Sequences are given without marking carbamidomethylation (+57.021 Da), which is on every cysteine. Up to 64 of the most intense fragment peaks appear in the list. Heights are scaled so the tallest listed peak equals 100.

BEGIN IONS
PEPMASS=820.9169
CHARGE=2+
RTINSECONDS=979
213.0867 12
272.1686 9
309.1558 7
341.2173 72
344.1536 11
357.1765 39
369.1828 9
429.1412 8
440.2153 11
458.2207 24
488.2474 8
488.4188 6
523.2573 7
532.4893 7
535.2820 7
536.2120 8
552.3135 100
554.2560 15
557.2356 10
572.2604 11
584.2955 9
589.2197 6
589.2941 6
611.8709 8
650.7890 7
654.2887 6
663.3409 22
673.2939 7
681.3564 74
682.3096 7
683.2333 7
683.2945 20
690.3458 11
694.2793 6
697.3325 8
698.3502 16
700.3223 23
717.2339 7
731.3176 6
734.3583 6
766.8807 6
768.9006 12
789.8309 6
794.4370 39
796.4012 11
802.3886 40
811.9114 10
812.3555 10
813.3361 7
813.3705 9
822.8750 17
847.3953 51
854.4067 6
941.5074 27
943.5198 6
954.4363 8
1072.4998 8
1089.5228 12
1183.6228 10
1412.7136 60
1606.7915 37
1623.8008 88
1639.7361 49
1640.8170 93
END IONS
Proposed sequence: DLQTNQFLEPNPPK
Certainty: 0.99
Modifications: none; Monoisotopic mass: 1639.8206 Da; Intensity explained: 61%; Cleavages seen: 9 of 13; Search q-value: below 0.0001; Residues the ladder does not order: D1-L2, P10-N11, P12-K14
Annotation: y3 +PPK = 341.2173 | y5 +PN = 552.3135 | y6 +E = 681.3564 | y7 +L = 794.4370 | y8 +F = 941.5074 | y9 2+ +Q = 535.2820 | y10 +N = 1183.6228 | y12 +QT = 1412.7136 | b3 +DLQ = 357.1765 | b4 +T = 458.2207 | b5 +N = 572.2604 | b6 +Q = 700.3223 | b7 +F = 847.3953 | b9 +LE = 1089.5228 | y6-H2O = 663.3409 | y12-NH3 2+ = 698.3502 | b4-H2O = 440.2153 | b5-H2O = 554.2560 | b6-H2O = 682.3096 | b6-NH3 = 683.2945 | b9-NH3 = 1072.4998 | parent-H2O 2+ = 811.9114 | parent = 1640.8170 | internal-PNP = 309.1558 | internal-QTN = 344.1536

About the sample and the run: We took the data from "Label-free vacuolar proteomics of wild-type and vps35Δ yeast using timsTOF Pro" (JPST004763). Sample source (organism): Saccharomyces cerevisiae. Recorded for this sample: strain: BY4741; material: isolated vacuoles; genotype: vps35 deletion; time: stationary phase. Enzyme: trypsin. These spectra were measured on timsTOF Pro.